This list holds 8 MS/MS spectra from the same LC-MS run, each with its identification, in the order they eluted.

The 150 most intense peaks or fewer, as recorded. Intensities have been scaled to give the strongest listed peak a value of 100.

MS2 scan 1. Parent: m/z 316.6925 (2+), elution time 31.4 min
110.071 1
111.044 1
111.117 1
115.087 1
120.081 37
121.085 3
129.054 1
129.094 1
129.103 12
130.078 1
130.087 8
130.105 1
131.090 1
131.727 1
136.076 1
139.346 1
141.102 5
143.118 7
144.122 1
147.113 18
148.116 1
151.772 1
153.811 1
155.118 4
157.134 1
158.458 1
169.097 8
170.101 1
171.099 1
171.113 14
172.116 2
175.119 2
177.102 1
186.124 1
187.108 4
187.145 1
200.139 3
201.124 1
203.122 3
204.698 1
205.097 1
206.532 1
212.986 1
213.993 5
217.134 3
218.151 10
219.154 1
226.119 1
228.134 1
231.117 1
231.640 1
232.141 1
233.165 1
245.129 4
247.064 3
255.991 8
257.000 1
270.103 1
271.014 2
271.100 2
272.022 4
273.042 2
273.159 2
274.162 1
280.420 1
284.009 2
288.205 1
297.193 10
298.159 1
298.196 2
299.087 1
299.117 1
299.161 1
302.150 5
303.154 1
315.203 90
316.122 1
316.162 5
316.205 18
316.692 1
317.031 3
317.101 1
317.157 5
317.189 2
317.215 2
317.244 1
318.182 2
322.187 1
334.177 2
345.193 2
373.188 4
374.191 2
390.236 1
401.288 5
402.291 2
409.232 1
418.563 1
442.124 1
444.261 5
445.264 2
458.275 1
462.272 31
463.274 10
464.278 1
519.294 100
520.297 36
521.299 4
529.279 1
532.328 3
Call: LGFPAK
ID confidence: 0.90
Mods: none
Protein match: TATA-box-binding protein (TBP, P20226)
Residues: 244-249
Protein's organism: Homo sapiens
Explained peaks:
120.081: Imm-F
121.085: Imm-F iso1
129.103: y1-H2O
130.087: y1-NH3
130.105: y1-H2O iso1
131.090: y1-NH3 iso1
141.102: internal PA-CO
143.118: a2
144.122: a2 iso1
147.113: y1
148.116: y1 iso1
169.097: internal PA
170.101: internal PA iso1
171.113: b2
172.116: b2 iso1
177.102: internal GF-CO
200.139: y2-H2O
201.124: y2-NH3
205.097: internal GF
217.134: internal FP-CO
218.151: y2
219.154: y2 iso1
231.640: y4 2+
232.141: y4 2+ iso1
245.129: internal FP
297.193: y3-H2O
298.196: y3-H2O iso1
302.150: internal GFP
303.154: internal GFP iso1
316.692: precursor 2+
373.188: internal GFPA
374.191: internal GFPA iso1
444.261: y4-H2O
445.264: y4-H2O iso1
462.272: y4
463.274: y4 iso1
464.278: y4 iso2
519.294: y5
520.297: y5 iso1
521.299: y5 iso2

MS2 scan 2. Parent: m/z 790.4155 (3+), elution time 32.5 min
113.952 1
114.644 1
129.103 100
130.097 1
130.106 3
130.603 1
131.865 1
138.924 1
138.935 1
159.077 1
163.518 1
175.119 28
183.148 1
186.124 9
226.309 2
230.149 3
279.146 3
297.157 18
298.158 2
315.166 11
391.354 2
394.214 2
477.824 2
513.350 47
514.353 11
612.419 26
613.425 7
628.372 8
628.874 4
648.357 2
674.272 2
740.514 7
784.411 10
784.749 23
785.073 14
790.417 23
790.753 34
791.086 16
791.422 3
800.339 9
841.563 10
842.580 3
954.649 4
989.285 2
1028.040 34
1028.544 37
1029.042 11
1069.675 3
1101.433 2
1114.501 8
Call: EGKPGGTVESGN(deam)GEDLTKVPLKR
ID confidence: 0.90
Mods: deamidation on N12
Protein match: Lariat debranching enzyme (DBR1, Q9UK59)
Residues: 490-512
Protein's organism: Homo sapiens
Explained peaks:
159.077: a2
175.119: y1
186.124: internal GK
230.149: internal TK
297.157: b3-H2O
298.158: b3-H2O iso1
315.166: b3
477.824: y8 2+
513.350: y4
514.353: y4 iso1
612.419: y5
613.425: y5 iso1
628.372: y11 2+
628.874: y11 2+ iso1
740.514: y6
784.411: precursor-H2O 3+
784.749: precursor-H2O 3+ iso1
790.417: precursor 3+
790.753: precursor 3+ iso1
791.086: precursor 3+ iso2
791.422: precursor 3+ iso3
841.563: y7
954.649: y8
1028.040: y20 2+
1028.544: y20 2+ iso1
1029.042: y20 2+ iso2
1069.675: y9
1114.501: b12

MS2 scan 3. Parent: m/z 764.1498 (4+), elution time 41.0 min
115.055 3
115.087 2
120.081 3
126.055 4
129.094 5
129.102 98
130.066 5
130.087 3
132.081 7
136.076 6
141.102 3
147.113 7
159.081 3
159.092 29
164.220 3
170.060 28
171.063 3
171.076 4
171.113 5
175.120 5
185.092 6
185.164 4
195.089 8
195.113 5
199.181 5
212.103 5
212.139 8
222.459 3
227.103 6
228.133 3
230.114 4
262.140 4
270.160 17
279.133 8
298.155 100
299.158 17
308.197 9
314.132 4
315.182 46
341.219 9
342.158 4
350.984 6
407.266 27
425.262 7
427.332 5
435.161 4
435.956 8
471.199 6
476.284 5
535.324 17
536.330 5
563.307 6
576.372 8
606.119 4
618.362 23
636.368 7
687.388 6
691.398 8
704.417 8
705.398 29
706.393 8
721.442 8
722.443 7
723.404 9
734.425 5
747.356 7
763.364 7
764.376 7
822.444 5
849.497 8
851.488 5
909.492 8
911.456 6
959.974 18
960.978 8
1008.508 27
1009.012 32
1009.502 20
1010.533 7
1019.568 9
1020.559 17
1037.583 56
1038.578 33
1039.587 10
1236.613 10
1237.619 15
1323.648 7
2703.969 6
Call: WKPPLVQTSPPPATTQSPESTMDTSLKK picked at isotope +1
ID confidence: 0.90
Mods: none
Explained peaks:
129.102: y1-H2O
130.087: y1-NH3
147.113: y1
159.092: Imm-W
185.092: internal SP
195.113: internal PP
212.103: internal QT-H2O
227.103: internal PE
228.133: internal VQ
230.114: internal QT
298.155: b2-NH3
299.158: b2-NH3 iso1
308.197: internal PPL
315.182: b2
341.219: internal LVQ
407.266: internal PPLV
535.324: internal PPLVQ
536.330: internal PPLVQ iso1
576.372: y5
636.368: internal PPLVQT
691.398: y6
704.417: b6-NH3
721.442: b6
722.443: b6 iso1
822.444: y7
849.497: b7
911.456: y17 2+
959.974: y18 2+
1008.508: y19 2+
1009.012: y19 2+ iso1
1010.533: y9
1019.568: b9-H2O
1020.559: b9-NH3
1037.583: b9
1038.578: b9 iso1
1039.587: b9 iso2
1236.613: y11
1237.619: y11 iso1
1323.648: y12

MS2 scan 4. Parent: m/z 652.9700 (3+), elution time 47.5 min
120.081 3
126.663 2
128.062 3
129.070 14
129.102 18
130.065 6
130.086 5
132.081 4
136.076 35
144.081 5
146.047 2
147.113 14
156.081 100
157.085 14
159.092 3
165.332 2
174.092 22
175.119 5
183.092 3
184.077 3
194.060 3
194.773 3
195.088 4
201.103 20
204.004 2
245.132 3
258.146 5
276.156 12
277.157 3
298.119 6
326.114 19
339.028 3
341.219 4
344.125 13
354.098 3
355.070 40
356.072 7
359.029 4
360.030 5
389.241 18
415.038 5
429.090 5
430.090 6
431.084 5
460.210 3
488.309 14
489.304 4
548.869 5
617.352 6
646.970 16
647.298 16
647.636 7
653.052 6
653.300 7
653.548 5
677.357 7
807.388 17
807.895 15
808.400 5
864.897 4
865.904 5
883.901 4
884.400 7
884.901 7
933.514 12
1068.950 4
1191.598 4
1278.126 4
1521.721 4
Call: (ac)-WDYSATEEGMKEVLEK
ID confidence: 0.99
Mods: acetylation on the N-terminus
Protein match: Lariat debranching enzyme (DBR1, Q9UK59)
Residues: 315-330
Protein's organism: Homo sapiens
Explained peaks:
129.102: y1-H2O
130.086: y1-NH3
136.076: Imm-Y
147.113: y1
159.092: Imm-W
201.103: a1
258.146: y2-H2O
276.156: y2
277.157: y2 iso1
326.114: b2-H2O
344.125: b2
389.241: y3
488.309: y4
617.352: y5
646.970: precursor-H2O 3+
807.388: y14 2+
807.895: y14 2+ iso1
808.400: y14 2+ iso2
864.897: y15 2+
933.514: y8
1191.598: y10

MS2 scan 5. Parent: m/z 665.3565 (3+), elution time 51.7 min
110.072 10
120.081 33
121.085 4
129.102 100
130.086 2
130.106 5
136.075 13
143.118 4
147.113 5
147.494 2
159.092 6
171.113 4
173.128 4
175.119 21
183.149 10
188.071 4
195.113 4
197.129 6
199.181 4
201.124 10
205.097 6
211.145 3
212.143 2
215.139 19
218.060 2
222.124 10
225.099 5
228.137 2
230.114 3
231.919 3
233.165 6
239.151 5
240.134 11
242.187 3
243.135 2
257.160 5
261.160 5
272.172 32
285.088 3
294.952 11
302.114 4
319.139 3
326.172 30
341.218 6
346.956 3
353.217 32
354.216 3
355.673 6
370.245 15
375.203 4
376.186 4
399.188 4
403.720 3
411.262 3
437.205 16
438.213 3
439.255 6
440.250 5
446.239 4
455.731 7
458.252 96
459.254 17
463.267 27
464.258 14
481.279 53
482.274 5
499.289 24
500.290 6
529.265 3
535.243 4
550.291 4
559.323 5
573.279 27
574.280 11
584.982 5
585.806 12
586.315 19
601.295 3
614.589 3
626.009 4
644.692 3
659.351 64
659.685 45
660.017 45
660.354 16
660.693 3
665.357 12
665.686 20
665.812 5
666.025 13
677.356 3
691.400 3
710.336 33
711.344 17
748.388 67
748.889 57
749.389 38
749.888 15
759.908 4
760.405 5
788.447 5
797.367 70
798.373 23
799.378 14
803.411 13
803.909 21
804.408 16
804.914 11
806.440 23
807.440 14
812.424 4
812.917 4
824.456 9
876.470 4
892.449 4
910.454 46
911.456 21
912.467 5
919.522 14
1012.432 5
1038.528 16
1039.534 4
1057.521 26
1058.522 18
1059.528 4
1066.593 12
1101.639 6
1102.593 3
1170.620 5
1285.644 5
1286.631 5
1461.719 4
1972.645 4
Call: Q(deam)LKQPIDIFLSHDWPR
ID confidence: 0.98
Mods: deamidation on Q1
Protein match: Lariat debranching enzyme (DBR1, Q9UK59)
Residues: 163-178
Protein's organism: Homo sapiens
Explained peaks:
110.072: Imm-H
120.081: Imm-F
121.085: Imm-F iso1
159.092: Imm-W
173.128: internal LS-CO
175.119: y1
183.149: internal PI-CO
201.124: internal LS
211.145: internal PI
215.139: a2
225.099: internal SH
233.165: internal IF-CO
242.187: internal LK
243.135: b2
257.160: internal KQ
261.160: internal IF
272.172: y2
302.114: internal DW
326.172: internal PID
353.217: b3-H2O
354.216: internal KQP
355.673: y5 2+
370.245: internal LKQ
376.186: internal DIF
399.188: y6 2+
403.720: b7-H2O 2+
439.255: internal PIDI
455.731: y7 2+
458.252: y3
459.254: y3 iso1
481.279: b4-H2O
499.289: b4
500.290: b4 iso1
529.265: y8 2+
573.279: y4
574.280: y4 iso1
585.806: y9 2+
659.351: precursor-H2O 3+
659.685: precursor-H2O 3+ iso1
660.017: precursor-H2O 3+ iso2
660.354: precursor-H2O 3+ iso3
665.357: precursor 3+
665.686: precursor 3+ iso1
666.025: precursor 3+ iso2
710.336: y5
711.344: y5 iso1
748.388: y12 2+
748.889: y12 2+ iso1
749.389: y12 2+ iso2
749.888: y12 2+ iso3
759.908: b13-H2O 2+
760.405: b13-NH3 2+
797.367: y6
798.373: y6 iso1
799.378: y6 iso2
803.411: y13-H2O 2+
803.909: y13-NH3 2+
804.408: y13-NH3 2+ iso1
804.914: y13-NH3 2+ iso2
806.440: b7-H2O
807.440: b7-H2O iso1
812.424: y13 2+
824.456: b7
876.470: y14 2+
892.449: y7-H2O
910.454: y7
911.456: y7 iso1
912.467: y7 iso2
919.522: b8-H2O
1057.521: y8
1058.522: y8 iso1
1059.528: y8 iso2
1066.593: b9-H2O
1170.620: y9
1285.644: y10

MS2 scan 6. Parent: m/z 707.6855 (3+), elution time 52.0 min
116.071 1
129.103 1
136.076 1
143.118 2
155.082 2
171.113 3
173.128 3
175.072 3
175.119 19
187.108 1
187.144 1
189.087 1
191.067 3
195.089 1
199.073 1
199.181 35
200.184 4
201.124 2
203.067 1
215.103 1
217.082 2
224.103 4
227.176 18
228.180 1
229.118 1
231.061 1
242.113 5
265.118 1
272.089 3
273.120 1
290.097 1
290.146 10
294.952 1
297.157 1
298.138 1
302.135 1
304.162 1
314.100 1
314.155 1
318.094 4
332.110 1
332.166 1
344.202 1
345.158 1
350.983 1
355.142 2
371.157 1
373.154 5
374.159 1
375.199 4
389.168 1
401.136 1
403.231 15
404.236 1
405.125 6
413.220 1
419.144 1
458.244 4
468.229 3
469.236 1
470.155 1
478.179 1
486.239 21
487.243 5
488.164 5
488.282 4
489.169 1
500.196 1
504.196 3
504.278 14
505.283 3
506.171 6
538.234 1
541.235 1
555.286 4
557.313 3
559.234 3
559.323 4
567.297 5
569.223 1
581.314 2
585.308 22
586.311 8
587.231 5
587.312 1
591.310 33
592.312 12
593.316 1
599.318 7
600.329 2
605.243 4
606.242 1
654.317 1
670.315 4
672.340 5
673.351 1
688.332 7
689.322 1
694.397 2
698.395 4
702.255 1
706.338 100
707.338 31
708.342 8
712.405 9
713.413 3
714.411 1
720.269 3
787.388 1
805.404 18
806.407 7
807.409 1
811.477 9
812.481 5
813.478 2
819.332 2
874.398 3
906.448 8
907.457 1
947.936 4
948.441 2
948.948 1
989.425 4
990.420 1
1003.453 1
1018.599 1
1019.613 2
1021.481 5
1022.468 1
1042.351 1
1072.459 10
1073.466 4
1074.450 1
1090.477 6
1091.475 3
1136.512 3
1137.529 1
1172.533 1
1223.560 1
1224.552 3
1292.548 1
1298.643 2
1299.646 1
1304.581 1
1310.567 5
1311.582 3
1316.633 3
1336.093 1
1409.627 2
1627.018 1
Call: ILPGSMIVSSDDTVDSTIDR
ID confidence: 0.99
Mods: none
Protein match: Lariat debranching enzyme (DBR1, Q9UK59)
Residues: 470-489
Protein's organism: Homo sapiens
Explained peaks:
155.082: internal PG
173.128: internal TV-CO
175.072: internal SS
175.119: y1
187.108: internal VS
189.087: internal ST
199.073: internal DT-H2O
199.181: a2
200.184: a2 iso1
201.124: internal TV
203.067: internal SD
215.103: internal VD
217.082: internal DT
224.103: internal PGS-H2O
227.176: b2
228.180: b2 iso1
229.118: internal ID
231.061: internal DD
242.113: internal PGS
272.089: internal SSD-H2O
273.120: y2-NH3
290.097: internal SSD
290.146: y2
302.135: internal VDS
314.100: internal DDT-H2O
314.155: internal SMI-H2O
318.094: internal SDD
332.110: internal DDT
332.166: internal SMI
344.202: internal MIV
345.158: y6-NH3 2+
373.154: internal PGSM
374.159: internal PGSM iso1
389.168: internal VSSD
403.231: y3
404.236: y3 iso1
405.125: internal SSDD
419.144: internal SDDT
486.239: internal PGSMI
487.243: internal PGSMI iso1
504.278: y4
505.283: y4 iso1
581.314: b6-H2O
585.308: internal PGSMIV
586.311: internal PGSMIV iso1
587.312: internal PGSMIV iso2
591.310: y5
592.312: y5 iso1
593.316: y5 iso2
599.318: b6
688.332: y6-H2O
694.397: b7-H2O
712.405: b7
713.413: b7 iso1
714.411: b7 iso2
787.388: y7-H2O
805.404: y7
806.407: y7 iso1
807.409: y7 iso2
811.477: b8
812.481: b8 iso1
813.478: b8 iso2
906.448: y8
907.457: y8 iso1
947.936: y18 2+
948.441: y18 2+ iso1
948.948: y18 2+ iso2
1021.481: y9
1136.512: y10
1292.548: y12-H2O
1298.643: b13-H2O
1299.646: b13-H2O iso1
1310.567: y12
1311.582: y12 iso1
1316.633: b13
1409.627: y13

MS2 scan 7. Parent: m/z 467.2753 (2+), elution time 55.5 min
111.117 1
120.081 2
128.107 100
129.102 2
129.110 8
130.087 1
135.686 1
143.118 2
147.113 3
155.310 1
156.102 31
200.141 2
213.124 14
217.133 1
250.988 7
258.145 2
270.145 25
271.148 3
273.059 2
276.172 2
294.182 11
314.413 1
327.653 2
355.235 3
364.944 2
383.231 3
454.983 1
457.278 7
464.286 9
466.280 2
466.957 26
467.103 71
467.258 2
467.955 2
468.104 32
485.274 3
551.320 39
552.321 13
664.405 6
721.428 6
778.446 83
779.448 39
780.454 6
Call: (ac)-IGGISGIFK
ID confidence: 0.99
Mods: acetylation on the N-terminus
Protein match: Lariat debranching enzyme (DBR1, Q9UK59)
Residues: 120-128
Protein's organism: Homo sapiens
Explained peaks:
120.081: Imm-F
128.107: a1
129.102: y1-H2O
129.110: a1 iso1
130.087: y1-NH3
147.113: y1
156.102: b1
213.124: b2
258.145: internal GIS
270.145: b3
271.148: b3 iso1
276.172: y2-H2O
294.182: y2
355.235: a4
383.231: b4
464.286: y4
551.320: y5
552.321: y5 iso1
664.405: y6
721.428: y7
778.446: y8
779.448: y8 iso1
780.454: y8 iso2

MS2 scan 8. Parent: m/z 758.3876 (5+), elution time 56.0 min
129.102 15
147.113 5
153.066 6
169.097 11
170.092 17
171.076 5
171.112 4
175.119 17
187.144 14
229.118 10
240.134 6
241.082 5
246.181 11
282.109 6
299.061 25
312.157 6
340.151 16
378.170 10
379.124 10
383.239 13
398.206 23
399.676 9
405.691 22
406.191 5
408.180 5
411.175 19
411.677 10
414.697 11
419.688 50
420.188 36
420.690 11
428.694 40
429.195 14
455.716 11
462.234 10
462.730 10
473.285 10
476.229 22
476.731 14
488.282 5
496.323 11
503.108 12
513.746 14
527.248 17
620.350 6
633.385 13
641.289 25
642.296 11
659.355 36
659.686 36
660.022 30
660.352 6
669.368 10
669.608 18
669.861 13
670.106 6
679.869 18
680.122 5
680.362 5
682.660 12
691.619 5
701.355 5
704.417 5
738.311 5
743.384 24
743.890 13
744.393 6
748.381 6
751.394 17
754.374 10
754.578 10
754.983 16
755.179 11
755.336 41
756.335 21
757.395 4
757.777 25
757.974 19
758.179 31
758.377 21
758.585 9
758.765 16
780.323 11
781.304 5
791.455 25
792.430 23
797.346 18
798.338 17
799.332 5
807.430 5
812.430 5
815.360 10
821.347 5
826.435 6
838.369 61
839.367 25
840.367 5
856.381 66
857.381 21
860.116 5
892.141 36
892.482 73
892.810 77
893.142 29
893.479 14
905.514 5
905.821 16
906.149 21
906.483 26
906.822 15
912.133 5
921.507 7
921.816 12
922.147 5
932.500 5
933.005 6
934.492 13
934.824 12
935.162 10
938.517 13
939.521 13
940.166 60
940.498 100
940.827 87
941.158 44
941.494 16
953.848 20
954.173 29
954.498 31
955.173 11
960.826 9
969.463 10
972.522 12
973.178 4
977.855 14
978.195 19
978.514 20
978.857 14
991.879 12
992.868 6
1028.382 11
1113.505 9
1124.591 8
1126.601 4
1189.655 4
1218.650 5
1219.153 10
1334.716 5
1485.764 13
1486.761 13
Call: (ac)-QEVENNTLGSPAASELLEHLKPTYWFSAHLHVK
ID confidence: 0.99
Mods: acetylation on the N-terminus
Protein match: Lariat debranching enzyme (DBR1, Q9UK59)
Residues: 198-230
Protein's organism: Homo sapiens
Explained peaks:
129.102: y1-H2O
147.113: y1
171.076: b1
240.134: internal PAA
246.181: y2
282.109: b2-H2O
383.239: y3
496.323: y4
633.385: y5
704.417: y6
738.311: b6-H2O
743.384: y12 2+
743.890: y12 2+ iso1
744.393: y12 2+ iso2
754.983: precursor-NH3 5+
755.179: precursor-NH3 5+ iso1
791.455: y7
807.430: y13 2+
812.430: y20 3+
892.141: y23 3+
892.482: y23 3+ iso1
892.810: y23 3+ iso2
893.142: y23 3+ iso3
921.507: y8-NH3
932.500: y15 2+
933.005: y15 2+ iso1
938.517: y8
939.521: y8 iso1
940.166: y25 3+
940.498: y25 3+ iso1
940.827: y25 3+ iso2
941.158: y25 3+ iso3
977.855: y26 3+
978.195: y26 3+ iso1
1124.591: y9
1485.764: y12
1486.761: y12 iso1

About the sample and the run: Taxon: Homo sapiens. Protein digestion was performed with trypsin. The peptide ions were fragmented by HCD.